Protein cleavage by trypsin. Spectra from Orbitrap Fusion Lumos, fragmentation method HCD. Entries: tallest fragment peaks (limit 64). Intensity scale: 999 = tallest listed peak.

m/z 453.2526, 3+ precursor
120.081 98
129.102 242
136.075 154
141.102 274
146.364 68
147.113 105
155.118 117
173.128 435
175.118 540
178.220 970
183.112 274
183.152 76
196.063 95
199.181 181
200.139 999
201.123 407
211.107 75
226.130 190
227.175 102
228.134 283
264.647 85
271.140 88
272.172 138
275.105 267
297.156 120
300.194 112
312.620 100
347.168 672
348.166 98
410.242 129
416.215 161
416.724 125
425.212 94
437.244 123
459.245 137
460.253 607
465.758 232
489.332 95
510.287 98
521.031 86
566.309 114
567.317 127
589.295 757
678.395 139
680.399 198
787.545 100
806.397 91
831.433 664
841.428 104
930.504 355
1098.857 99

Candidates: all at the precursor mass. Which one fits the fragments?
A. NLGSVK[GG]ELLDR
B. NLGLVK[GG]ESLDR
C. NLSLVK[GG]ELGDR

Choice C, NLSLVK[GG]ELGDR. Count the b and y ions that match: 2 for A, 2 for B and 9 for C.

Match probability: 0.99
Assignments: 200.139 a2 | 589.295 y5 | 347.168 y3 | 831.433 y6 | 460.253 y4 | 175.118 y1 | 173.128 internal LS-CO | 201.123 internal LS | 930.504 y7 | 228.134 b2 | 183.112 internal LS-H2O | 465.758 y7++ | 416.215 y6++ | 410.242 b4-H2O | 297.156 b3-H2O | 300.194 internal SLV | 510.287 b5-NH3 | 211.107 b2-NH3